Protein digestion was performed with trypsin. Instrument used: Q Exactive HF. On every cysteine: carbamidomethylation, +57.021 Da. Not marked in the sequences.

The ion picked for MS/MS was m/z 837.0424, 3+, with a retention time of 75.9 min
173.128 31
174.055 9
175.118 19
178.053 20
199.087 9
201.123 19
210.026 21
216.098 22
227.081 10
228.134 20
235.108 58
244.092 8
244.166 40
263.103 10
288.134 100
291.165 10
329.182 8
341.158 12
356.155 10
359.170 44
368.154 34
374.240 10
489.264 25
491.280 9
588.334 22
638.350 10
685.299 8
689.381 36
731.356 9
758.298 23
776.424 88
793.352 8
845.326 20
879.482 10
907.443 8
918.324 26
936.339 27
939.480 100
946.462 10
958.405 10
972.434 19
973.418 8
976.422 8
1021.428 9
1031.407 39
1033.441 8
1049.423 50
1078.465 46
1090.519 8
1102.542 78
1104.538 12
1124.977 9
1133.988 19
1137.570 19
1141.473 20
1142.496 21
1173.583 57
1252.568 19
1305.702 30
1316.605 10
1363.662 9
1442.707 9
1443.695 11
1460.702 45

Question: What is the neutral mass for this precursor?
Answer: The neutral mass is 2508.105 Da, from (m/z − 1.00728) × 3.

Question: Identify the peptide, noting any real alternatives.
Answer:
#1 SGAGTEDSACIPW[Trp->Kynurenin]AYYSTVDQVK | 90%

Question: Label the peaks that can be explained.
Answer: 173.128 [internal TV-CO], 201.123 [internal TV], 216.098 [b3], 228.134 [internal QV], 235.108 [internal AY], 244.092 [internal DQ], 288.134 [internal PW[Trp->Kynurenin]], 356.155 [b5-H2O], 359.170 [internal PW[Trp->Kynurenin]A], 374.240 [y3], 489.264 [y4], 588.334 [y5], 685.299 [internal PW[Trp->Kynurenin]AYY], 689.381 [y6], 758.298 [b9-H2O], 776.424 [y7], 918.324 [b10-H2O], 936.339 [b10], 939.480 [y8], 946.462 [y16++], 1021.428 [a11], 1031.407 [b11-H2O], 1049.423 [b11], 1102.542 [y9], 1173.583 [y10], 1363.662 [y11], 1442.707 [y12-H2O], 1443.695 [y12-NH3], 1460.702 [y12]

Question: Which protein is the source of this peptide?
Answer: Ceruloplasmin (CP, P00450), residues 865 to 887.